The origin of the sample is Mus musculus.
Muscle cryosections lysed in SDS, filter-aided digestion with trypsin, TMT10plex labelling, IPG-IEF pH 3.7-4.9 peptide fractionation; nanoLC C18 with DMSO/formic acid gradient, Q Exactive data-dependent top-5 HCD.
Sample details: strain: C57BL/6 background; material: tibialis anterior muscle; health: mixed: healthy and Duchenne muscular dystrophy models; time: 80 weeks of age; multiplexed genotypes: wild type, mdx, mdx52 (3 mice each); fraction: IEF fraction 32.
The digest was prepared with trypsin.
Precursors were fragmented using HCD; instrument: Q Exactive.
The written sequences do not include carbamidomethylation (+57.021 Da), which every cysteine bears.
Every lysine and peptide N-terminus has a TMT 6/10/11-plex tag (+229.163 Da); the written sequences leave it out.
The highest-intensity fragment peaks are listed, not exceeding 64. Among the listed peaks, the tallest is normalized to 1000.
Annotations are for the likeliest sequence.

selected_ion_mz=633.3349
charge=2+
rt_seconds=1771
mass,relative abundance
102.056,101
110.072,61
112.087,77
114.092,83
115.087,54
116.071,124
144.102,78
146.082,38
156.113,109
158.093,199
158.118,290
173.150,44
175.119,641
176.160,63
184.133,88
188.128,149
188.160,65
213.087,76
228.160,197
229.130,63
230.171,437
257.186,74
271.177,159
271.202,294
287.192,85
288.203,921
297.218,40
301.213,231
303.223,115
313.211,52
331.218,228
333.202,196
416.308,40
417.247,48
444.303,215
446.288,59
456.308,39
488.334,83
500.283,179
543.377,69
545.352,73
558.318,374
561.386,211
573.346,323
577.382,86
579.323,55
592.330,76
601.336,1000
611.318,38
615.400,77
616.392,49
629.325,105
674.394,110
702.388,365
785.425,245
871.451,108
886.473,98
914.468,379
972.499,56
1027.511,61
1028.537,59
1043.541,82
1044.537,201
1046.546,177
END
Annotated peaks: immonium E 102.06, immonium R-NH3 112.09, y1-NH3 158.09, y1 175.12, whole tag 230.17, y2-NH3 271.18, y2 288.20, a1 303.22, b1 331.22, a2 416.31, y3 417.25, b2 444.30, y4-CH4SO 500.28, a3 545.35, b3 573.35, parent-CH4SO^2 601.34, y5-CH4SO 629.33, a4 674.39, b4 702.39, b5-CH4SO 785.43, y7-CH4SO 871.45, b6-CH4SO 914.47
Ranking: {"TLEEM[Oxidation]ELR": 0.99}
PTMs: oxidation on M5; Molecular formula: C50[13C]4H93N12[15N]O19S; Explained intensity: 57%; Neutral mass: 1264.655 Da; Order taken from the database: none